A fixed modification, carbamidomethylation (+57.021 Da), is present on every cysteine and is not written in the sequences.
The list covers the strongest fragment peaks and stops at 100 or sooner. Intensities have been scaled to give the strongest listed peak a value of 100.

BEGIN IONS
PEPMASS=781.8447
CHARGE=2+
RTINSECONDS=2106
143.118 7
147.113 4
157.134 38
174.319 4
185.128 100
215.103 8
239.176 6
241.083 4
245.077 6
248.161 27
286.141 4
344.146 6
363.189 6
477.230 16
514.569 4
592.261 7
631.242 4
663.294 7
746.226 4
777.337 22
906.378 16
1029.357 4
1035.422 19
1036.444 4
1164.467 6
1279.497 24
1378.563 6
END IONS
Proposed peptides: {"LAVDEEENADNN(+0.98)TK": 0.95}
Modifications: deamidation on N12
Chemical formula: C62H99N17O30
Precursor mass error: +0.3 ppm
Intensity explained: 90%
Precursor neutral mass: 1561.675 Da
Order not shown by the fragments: L1-A2
Peak assignments: y1 (147.113), a2 (157.134), b2 (185.128), internal VD (215.103), internal DE (245.077), y2 (248.161), internal AVD (286.141), internal VDE (344.146), y3 (363.189), y4 (477.230), y5 (592.261), y11-H2O(2+) (631.242), y6 (663.294), y7 (777.337), y8 (906.378), y9 (1035.422), y10 (1164.467), y11 (1279.497), y12 (1378.563)

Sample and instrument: Material from Homo sapiens was analysed. The peptides result from digestion with trypsin. Precursors were fragmented using HCD.